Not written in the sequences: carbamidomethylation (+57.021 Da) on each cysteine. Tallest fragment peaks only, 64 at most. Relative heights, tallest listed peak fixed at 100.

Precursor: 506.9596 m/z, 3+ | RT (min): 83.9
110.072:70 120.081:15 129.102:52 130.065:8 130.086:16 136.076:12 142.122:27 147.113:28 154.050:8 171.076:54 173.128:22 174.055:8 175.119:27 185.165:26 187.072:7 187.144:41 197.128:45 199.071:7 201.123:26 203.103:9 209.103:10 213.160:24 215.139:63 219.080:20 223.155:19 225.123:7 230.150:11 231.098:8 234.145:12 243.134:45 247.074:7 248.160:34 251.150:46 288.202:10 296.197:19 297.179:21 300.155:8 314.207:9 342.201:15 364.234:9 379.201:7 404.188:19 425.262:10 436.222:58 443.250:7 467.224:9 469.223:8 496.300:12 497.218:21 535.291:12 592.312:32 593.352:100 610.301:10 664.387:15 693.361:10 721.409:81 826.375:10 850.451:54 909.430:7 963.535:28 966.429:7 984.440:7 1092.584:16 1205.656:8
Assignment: ITVLELEGAPAHLR [very strong]
Formula: C68H115N19O20
Precursor error: +0.3 ppm
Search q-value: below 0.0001
From protein: Beta-galactosidase (glb1l, A0A8C4DAQ0)
Protein's organism: Dicentrarchus labrax
Neutral mass: 1517.857 Da
Residues the ladder does not order: I1-T2
Matched peaks:
mz,ion
593.352,y5
721.409,y7
110.072,imm(H)
215.139,b2
850.451,y8
251.150,int. HL
197.128,b2-H2O
243.134,int. LE
187.144,a2
963.535,y9
175.119,y1
201.123,int. TV
185.165,int. VL-CO
213.160,int. VL
173.128,int. TV-CO
297.179,y5²⁺
223.155,int. HL-CO
296.197,b3-H2O
1092.584,y10
342.201,int. VLE
664.387,y6
496.300,y4
288.202,y2
425.262,y3
209.103,int. AH
314.207,b3
300.155,int. LEG
1205.656,y11
187.072,int. EG
225.123,int. LE-H2O
443.250,int. TVLE

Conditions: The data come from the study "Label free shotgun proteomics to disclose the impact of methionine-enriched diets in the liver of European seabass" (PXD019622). The sample was taken from Dicentrarchus labrax. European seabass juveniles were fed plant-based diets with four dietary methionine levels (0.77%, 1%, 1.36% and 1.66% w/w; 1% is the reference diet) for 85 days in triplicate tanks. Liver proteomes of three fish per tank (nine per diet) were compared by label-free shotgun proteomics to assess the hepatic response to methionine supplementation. Experimental condition: material: liver; time: 85 days of feeding. The sample was digested using trypsin. Data were collected on Q Exactive.